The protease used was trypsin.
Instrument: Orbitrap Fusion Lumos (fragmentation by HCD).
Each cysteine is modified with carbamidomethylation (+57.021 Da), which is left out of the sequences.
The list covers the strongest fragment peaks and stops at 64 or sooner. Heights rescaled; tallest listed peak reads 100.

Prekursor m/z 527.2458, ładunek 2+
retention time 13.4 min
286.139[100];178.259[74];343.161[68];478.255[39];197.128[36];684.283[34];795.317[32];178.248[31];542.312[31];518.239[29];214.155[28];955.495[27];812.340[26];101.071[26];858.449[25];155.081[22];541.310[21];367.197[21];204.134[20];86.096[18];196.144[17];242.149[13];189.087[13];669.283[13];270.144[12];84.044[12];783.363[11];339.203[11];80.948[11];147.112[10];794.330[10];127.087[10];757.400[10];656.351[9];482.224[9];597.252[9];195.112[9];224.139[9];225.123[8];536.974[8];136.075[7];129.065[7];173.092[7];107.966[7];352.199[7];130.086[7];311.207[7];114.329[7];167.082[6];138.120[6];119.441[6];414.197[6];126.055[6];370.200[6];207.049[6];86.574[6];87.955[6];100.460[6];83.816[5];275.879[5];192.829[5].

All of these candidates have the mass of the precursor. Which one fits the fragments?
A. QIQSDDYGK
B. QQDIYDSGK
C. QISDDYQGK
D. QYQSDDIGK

A fits best. Looking at matched b and y ions, we get 8 for A, 2 for B, 4 for C and 2 for D.

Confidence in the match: 99%
Assignments: immonium Q-NH3 84.044, immonium L/I 86.096, a1 101.071, y1-NH3 130.086, immonium Y 136.075, y1 147.112, y2 204.134, a2 214.155, b2-H2O 224.139, b2-NH3 225.123, b2 242.149, b3-H2O 352.199, y3 367.197, y4 482.224, precursor-H2O^2+ 518.239, y5 597.252, b6-H2O 669.283, y6 684.283, y7-H2O 794.330, y7-NH3 795.317, y7 812.340